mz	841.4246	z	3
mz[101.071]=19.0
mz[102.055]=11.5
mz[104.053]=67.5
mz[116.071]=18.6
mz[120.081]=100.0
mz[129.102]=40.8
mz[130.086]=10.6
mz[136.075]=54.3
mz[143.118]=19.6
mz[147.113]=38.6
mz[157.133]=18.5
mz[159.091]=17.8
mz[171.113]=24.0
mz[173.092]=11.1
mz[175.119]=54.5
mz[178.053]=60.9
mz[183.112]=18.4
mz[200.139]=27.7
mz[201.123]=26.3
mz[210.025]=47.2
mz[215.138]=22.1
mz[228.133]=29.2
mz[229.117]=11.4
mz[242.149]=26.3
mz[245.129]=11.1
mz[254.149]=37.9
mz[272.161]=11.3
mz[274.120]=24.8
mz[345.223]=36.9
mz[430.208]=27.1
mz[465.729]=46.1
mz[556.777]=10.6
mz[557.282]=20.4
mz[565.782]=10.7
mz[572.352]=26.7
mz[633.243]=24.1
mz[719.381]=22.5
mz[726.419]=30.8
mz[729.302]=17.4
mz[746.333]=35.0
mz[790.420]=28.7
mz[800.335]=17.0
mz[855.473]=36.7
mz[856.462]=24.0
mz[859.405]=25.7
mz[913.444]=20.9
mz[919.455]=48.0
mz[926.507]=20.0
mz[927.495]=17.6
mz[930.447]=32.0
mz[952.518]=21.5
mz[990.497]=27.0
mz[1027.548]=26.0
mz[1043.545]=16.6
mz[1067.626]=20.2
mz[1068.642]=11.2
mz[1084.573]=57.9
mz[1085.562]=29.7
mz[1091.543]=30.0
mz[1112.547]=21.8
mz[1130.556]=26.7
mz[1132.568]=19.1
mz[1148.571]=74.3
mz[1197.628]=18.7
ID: IC[+57.0215]NNMLLAISMIGTAEAM[+15.9949]NLGIR
Reliability: 99%
Formula: C105H184N30O33S4; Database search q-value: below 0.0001; Precursor neutral mass: 2521.252 Da; Residues whose order the peaks leave open: I1-C2, N3-M5, M11-I12, N19-L20, G21-I22
Peak labels:
175.119	y1
345.223	y3
572.352	y5
719.381	y6
790.420	y7
919.455	y8
990.497	y9
1091.543	y10
1148.571	y11
274.120	b2
633.243	b5
746.333	b6
859.405	b7
930.447	b8
1043.545	b9
1130.556	b10
726.419	y7-CH4SO
1027.548	y10-CH4SO
1084.573	y11-CH4SO
565.782	y11-H2O 2+
729.302	b6-NH3
1112.547	b10-H2O
254.149	internal AIS-H2O
272.161	internal AIS
102.055	immonium E
104.053	immonium M

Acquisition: The study's record names Homo sapiens and Mus musculus. Sample conditions: material: heart; time: adult (90 days); extract: mitochondria-enriched protein extract. Digestion was done with trypsin. Tandem mass spectra were obtained on Q Exactive.